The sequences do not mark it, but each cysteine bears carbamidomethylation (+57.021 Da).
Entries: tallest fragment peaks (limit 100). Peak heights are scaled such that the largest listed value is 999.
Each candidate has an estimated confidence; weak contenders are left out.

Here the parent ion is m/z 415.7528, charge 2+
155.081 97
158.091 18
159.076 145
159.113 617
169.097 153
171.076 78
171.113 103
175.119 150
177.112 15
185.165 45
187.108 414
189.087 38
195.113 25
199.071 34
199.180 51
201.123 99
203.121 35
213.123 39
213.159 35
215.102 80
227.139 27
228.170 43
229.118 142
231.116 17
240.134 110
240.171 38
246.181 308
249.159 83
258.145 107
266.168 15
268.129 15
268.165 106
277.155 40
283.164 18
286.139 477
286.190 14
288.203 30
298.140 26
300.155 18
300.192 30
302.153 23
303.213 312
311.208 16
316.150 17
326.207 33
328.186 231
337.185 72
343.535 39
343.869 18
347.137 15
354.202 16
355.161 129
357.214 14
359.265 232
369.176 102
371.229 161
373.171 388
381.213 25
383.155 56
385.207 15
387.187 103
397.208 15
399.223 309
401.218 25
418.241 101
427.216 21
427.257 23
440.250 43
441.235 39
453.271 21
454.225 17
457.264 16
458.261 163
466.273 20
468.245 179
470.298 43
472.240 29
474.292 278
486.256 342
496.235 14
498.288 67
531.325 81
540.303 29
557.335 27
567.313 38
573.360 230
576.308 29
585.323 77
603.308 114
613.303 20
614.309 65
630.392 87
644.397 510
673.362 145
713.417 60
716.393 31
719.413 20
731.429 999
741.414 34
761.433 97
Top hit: VSAVDLVK
Match confidence: confident, 99%
Molecular formula: C37H67N9O12
Matched intensity: 61%
Bond coverage: 6 of 7
Protein match: Alanine--tRNA ligase (alaS, Q5LRU1)
Location: 842-849
Organism: Ruegeria pomeroyi
Peak labels:
159.076 → internal SA
159.113 → a(2)
169.097 → b(2)-H2O
171.113 → internal AV
185.165 → internal LV-CO
187.108 → b(2)
201.123 → internal DL-CO
213.159 → internal LV
215.102 → internal VD
228.170 → y(2)-H2O
229.118 → internal DL
240.134 → b(3)-H2O
246.181 → y(2)
258.145 → b(3)
286.139 → internal AVD
328.186 → internal VDL
357.214 → b(4)
359.265 → y(3)
373.171 → internal SAVD
399.223 → internal AVDL
427.257 → internal VDLV
454.225 → b(5)-H2O
457.264 → y(4)-NH3
472.240 → b(5)
474.292 → y(4)
567.313 → b(6)-H2O
573.360 → y(5)
585.323 → b(6)
644.397 → y(6)
713.417 → y(7)-H2O
731.429 → y(7)
Probable second peptide in the scan: ESPGIMVIDKR, 3+, precursor 415.56. Ions: y(1) 175.119, y(2) 303.213, y(3) 418.241, y(4) 531.325, y(5) 630.392, y(6) 761.433

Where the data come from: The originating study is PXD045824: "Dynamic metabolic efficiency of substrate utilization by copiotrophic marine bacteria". The study's record names Alteromonas macleodii and Ruegeria pomeroyi DSS-3. The sample: strain: DSS-3; material: cells; medium: glucose + acetate. enzyme=trypsin. Instrument = Orbitrap Fusion.